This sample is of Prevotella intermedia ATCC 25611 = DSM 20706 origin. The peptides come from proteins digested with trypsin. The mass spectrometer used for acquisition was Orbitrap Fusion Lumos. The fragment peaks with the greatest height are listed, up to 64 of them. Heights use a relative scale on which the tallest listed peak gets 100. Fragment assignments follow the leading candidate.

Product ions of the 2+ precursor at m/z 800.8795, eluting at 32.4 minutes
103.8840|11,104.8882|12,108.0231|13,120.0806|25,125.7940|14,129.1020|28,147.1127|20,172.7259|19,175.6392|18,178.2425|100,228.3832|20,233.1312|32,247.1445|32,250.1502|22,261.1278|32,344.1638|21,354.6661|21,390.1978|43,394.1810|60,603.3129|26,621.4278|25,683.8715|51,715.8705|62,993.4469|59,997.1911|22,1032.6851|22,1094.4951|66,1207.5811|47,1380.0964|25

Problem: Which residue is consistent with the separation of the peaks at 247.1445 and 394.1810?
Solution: The spacing of 147.0365 matches methionine (M) with oxidation, whose residue mass is 147.0354.

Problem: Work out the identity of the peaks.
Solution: 147.1127 (y1 +K), 390.1978 (y3 +NE), 603.3129 (y5 +NV), 993.4469 (y9), 1094.4951 (y10 +T), 1207.5811 (y11 +L), 247.1445 (b2 +VF), 394.1810 (b3 +M[Oxidation]), 129.1020 (y1-H2O), 120.0806 (F immonium)

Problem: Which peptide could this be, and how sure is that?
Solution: VFM[Oxidation]LTSDSTNVNEK (confidence 99%)

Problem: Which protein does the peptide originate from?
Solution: Glycosyl transferase (CTM46_08040, A0A2D3LLE1), residues 35 to 48.

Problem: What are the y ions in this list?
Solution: y1, y3, y5, y9, y10 and y11.